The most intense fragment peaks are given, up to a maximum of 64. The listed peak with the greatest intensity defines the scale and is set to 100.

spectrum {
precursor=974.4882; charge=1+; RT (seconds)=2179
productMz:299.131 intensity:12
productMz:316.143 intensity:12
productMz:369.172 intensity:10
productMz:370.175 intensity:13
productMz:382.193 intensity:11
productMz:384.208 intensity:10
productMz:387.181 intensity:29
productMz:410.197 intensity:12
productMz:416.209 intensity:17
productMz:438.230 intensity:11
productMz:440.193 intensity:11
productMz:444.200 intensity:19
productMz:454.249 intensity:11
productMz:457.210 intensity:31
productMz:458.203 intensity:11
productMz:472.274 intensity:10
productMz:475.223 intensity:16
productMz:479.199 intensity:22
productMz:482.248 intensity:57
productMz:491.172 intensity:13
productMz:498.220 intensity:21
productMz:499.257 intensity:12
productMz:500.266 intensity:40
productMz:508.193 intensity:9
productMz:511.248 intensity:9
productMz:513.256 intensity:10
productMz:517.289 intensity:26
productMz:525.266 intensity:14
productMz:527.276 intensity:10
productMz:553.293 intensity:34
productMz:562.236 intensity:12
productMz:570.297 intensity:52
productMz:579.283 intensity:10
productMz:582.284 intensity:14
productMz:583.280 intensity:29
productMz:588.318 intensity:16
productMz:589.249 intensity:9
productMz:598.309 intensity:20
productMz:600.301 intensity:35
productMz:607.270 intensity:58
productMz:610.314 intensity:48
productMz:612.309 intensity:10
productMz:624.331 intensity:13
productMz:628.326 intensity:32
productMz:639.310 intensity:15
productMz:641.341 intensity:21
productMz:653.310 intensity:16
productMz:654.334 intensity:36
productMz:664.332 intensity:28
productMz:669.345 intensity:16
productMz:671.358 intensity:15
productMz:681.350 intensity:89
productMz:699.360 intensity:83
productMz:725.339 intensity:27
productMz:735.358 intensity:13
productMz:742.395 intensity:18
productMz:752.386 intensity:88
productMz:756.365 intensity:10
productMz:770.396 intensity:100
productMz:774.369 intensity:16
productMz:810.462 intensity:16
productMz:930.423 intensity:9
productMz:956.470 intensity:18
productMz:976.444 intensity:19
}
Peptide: TVGELQAAW - 0.99
Modifications: none; Bond coverage: 6 of 8; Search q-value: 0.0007; Taxon: Homo sapiens; Measured neutral mass: 973.481 Da; Order not fixed by the main ion series: T1-V2, G3-E4
Annotation:
  369.17 b4-H2O
  387.18 b4
  457.21 y4-H2O
  458.20 y4-NH3
  472.27 a5
  475.22 y4
  482.25 b5-H2O
  500.27 b5
  610.31 b6-H2O
  628.33 b6
  671.36 a7
  681.35 b7-H2O
  699.36 b7
  742.40 a8
  752.39 b8-H2O
  756.37 y7-H2O
  770.40 b8
  774.37 y7
  956.47 precursor-H2O

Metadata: The sample under study is from Homo sapiens. Digestion: none; peptides measured without protease treatment. Measurements were performed with Bruker Daltonics timsTOF series as the instrument.